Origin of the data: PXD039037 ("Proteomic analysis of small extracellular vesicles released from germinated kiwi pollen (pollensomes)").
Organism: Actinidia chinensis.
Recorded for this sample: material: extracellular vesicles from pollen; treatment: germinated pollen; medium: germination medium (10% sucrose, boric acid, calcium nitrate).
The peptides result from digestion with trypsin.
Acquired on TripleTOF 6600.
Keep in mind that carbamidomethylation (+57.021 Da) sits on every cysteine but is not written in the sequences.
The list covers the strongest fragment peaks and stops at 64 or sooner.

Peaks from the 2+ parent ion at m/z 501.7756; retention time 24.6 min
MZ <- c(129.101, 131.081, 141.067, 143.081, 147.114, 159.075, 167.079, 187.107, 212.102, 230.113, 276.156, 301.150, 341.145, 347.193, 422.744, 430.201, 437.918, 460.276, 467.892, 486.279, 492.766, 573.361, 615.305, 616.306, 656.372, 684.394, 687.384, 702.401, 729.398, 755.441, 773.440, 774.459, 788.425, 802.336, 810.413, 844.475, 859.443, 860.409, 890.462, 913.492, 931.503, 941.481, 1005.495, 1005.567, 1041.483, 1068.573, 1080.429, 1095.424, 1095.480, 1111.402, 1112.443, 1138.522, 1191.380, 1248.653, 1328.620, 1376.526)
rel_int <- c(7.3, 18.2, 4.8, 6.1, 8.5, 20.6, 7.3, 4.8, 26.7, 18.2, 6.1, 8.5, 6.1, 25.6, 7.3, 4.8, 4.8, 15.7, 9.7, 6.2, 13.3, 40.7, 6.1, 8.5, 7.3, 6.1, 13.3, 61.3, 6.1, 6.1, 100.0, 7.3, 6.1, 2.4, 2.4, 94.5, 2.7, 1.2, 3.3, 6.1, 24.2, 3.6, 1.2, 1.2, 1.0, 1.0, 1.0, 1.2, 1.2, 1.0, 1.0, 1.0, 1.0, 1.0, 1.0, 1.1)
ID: ASAAELIAEK
Posterior probability: 99%
PTMs: none; Elemental formula: C43H75N11O16; Intensity explained: 82%; Bonds covered: 9 of 9; From protein: WEB family protein (CEY00_Acc20508, A0A2R6Q9S4); Location: 190-199; Organism: Actinidia chinensis; Observed mass: 1001.537 Da
Fragment assignments:
| m/z | ion |
|---|---|
| 129.10 | y1-18 |
| 131.08 | a2 |
| 141.07 | b2-18 |
| 143.08 | internal AA |
| 147.11 | y1 |
| 159.08 | b2 |
| 212.10 | b3-18 |
| 230.11 | b3 |
| 276.16 | y2 |
| 301.15 | b4 |
| 347.19 | y3 |
| 422.74 | y8^2 |
| 430.20 | b5 |
| 460.28 | y4 |
| 492.77 | p-18^2 |
| 573.36 | y5 |
| 656.37 | b7 |
| 684.39 | y6-18 |
| 702.40 | y6 |
| 755.44 | y7-18 |
| 773.44 | y7 |
| 844.48 | y8 |
| 913.49 | y9-18 |
| 931.50 | y9 |